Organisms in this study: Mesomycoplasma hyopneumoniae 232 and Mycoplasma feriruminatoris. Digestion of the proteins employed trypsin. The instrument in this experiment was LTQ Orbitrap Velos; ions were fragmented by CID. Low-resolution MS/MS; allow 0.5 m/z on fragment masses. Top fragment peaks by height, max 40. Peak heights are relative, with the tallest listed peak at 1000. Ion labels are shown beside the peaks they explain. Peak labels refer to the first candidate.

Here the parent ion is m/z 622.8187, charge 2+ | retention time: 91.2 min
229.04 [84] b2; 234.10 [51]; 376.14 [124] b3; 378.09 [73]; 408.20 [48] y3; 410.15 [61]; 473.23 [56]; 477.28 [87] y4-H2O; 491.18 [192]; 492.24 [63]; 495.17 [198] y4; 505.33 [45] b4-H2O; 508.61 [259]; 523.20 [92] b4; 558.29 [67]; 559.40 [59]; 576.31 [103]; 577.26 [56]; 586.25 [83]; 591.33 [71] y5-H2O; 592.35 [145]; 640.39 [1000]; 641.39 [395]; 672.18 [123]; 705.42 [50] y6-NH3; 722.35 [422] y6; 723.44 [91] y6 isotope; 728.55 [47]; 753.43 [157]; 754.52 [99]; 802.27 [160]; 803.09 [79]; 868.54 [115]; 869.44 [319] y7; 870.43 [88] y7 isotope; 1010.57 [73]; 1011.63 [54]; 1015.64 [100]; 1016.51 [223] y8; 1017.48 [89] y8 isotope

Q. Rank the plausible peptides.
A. LDFFLNSNFK
Confidence: 0.99

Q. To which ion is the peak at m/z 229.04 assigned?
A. Peak at m/z 229.04, assigned b2: the first 2 residues (LD), charge 1+.